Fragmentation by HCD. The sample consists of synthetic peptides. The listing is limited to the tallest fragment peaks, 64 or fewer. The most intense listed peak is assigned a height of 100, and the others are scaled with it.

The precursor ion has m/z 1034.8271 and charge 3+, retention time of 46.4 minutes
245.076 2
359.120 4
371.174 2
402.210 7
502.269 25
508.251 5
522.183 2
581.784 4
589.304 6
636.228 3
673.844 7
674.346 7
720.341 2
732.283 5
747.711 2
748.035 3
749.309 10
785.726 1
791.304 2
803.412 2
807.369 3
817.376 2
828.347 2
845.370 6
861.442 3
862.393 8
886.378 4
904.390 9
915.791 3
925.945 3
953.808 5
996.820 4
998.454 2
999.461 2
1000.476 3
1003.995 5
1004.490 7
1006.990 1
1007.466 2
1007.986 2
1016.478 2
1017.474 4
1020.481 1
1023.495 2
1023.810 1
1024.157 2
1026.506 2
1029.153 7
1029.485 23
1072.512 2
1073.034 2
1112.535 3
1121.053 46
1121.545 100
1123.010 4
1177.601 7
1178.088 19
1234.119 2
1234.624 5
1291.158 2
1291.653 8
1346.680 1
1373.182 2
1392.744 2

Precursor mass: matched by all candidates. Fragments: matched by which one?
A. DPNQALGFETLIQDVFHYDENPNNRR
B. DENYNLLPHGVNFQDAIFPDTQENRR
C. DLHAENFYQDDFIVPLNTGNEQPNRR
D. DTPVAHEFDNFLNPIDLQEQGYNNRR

B, DENYNLLPHGVNFQDAIFPDTQENRR. b and y ions with a match: 0 for A, 19 for B, 1 for C and 0 for D.

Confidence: 0.99
Peak labels:
mz,ion
245.076,b2
359.120,b3
402.210,y6++
508.251,y8++
522.183,b4
581.784,y9++
636.228,b5
673.844,y11++
674.346,y11++ iso1
732.283,b6-NH3
749.309,b6
803.412,y6
845.370,b7-NH3
862.393,b7
925.945,y15++
998.454,y8-NH3
999.461,y8-NH3 iso1
1003.995,y17++
1004.490,y17++ iso1
1029.153,precursor-NH3+++
1029.485,precursor-NH3+++ iso1
1072.512,y18++
1112.535,y19-NH3++
1121.053,y19++
1121.545,y19++ iso1
1177.601,y20++
1234.119,y21++
1291.158,y22++
1346.680,y11